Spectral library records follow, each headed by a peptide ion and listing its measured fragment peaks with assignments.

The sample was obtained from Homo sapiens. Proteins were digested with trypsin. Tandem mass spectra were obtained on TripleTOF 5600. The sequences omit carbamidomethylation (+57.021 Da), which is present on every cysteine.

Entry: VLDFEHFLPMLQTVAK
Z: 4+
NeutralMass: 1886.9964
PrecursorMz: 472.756
mz_array: [84.0382, 84.0763, 86.0913, 101.0649, 110.0652, 120.0747, 129.0961, 130.0804, 147.1060, 173.1227, 185.1592, 201.1184, 212.0993, 213.1554, 218.1445, 229.0923, 242.1452, 267.1051, 311.1692, 317.2173, 381.1853, 414.1779, 418.2663, 444.7157, 487.2650, 493.2441, 501.2614, 511.2947, 528.3185, 529.2034, 529.3049, 546.3297, 549.7910, 624.3799, 641.3966, 642.2947, 642.3964, 648.2864, 659.4146, 676.2562, 676.2828, 677.2681, 713.3726, 741.3484, 741.3802, 761.3719, 772.4555, 789.3282, 789.3639, 789.3852, 860.4462, 869.4957, 887.5217, 888.4178, 888.4504, 889.4366, 902.4459, 902.4836, 1001.5247, 1001.5644, 1002.5082, 1017.4464, 1229.6091, 1229.6493]
intensity_array: [8, 8, 52, 8, 7, 10, 11, 6, 12, 8, 27, 12, 8, 14, 41, 7, 7, 7, 7, 20, 7, 12, 61, 9, 31, 8, 13, 13, 20, 23, 41, 44, 22, 8, 10, 10, 10, 15, 40, 6, 30, 6, 8, 10, 20, 18, 7, 12, 59, 14, 9, 6, 8, 21, 43, 9, 23, 10, 100, 13, 16, 7, 12, 16]
assignment: [null, null, null, "y2-NH3++", null, null, null, null, null, null, null, null, null, null, null, null, null, null, null, "y3", null, "int(FEH)", "y4", "b7++", null, null, "b8++", null, "y5-H2O", "int(DFEH)", "y5-NH3", "y5", "b9++", null, "y6-H2O", null, "y6-NH3", null, "y6", null, null, null, null, "b6", null, null, "y7-H2O", null, null, null, null, "y8-H2O", "y8", "b7", null, null, null, null, "b8", null, null, null, "b10", null]
Conf.: 99%